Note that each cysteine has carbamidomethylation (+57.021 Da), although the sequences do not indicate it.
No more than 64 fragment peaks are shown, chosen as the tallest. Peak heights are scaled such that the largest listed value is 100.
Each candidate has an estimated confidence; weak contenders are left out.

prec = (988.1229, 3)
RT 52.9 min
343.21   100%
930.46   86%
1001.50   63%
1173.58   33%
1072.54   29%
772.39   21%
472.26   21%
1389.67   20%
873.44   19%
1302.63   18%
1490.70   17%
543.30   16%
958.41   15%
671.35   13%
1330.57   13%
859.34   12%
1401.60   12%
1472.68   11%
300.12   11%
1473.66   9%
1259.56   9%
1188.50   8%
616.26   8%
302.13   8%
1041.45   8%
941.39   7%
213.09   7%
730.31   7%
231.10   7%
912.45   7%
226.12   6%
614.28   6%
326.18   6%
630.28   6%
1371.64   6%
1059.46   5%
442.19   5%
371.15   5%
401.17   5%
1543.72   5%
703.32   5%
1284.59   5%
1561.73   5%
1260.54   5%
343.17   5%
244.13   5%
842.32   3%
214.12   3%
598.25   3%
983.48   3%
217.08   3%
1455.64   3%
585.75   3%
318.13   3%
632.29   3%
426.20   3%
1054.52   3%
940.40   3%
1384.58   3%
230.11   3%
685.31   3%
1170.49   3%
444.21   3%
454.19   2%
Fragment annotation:
y3 +PAR	343.21
y4 +E	472.26
y6 +QA	671.35
y7 +T	772.39
y8 +T	873.44
y9 +G	930.46
y10 +A	1001.50
y11 +A	1072.54
y12 +T	1173.58
y13 +E	1302.63
y14 +S	1389.67
y15 +T	1490.70
y16 +A	1561.73
b5	616.26
b6 +N	730.31
b7 +E	859.34
b8 +V	958.41
b9 +T	1059.46
b10 +E	1188.50
b11++ +A	630.28
b12 +A	1330.57
b13 +A	1401.60
y3-NH3	326.18
y9-H2O	912.45
y10-H2O	983.48
y11-H2O	1054.52
y14-H2O	1371.64
y15-H2O	1472.68
y16-H2O	1543.72
b5-H2O	598.25
b5-NH3++	300.12
b7-NH3	842.32
b8-H2O	940.40
b8-NH3	941.39
b9-H2O	1041.45
b10-H2O	1170.49
b10-H2O++	585.75
b13-NH3	1384.58
b14-NH3	1455.64
a2	217.08
internal-TE-H2O	213.09
internal-AAA	214.12
internal-AAT-H2O	226.12
internal-TQ	230.11
internal-TE	231.10
internal-AAT	244.13
internal-TEA	302.13
internal-TSE	318.13
internal-QAEP	426.20
internal-NEVT	444.21
Candidates, best first: {"(ac)-SDNKENEVTEAAAATSETAAGTTQAEPAR": "high", "SDNK(ac)ENEVTEAAAATSETAAGTTQAEPAR": "very low"}
Same sequence; the site is what is uncertain.
Monoisotopic mass: 2961.3435 Da; Precursor error: +1.1 ppm; Bond coverage: 21 of 28; Protein: Small ribosomal subunit protein uS5 (rpsE, A0A4Y4B1K9); Protein positions: 2-30; Observed mass: 2961.347 Da

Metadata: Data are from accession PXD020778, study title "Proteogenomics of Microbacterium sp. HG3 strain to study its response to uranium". Sample from Microbacterium sp. Experimental condition: strain: HG3. The protease used was trypsin. MS/MS acquired on Q Exactive HF.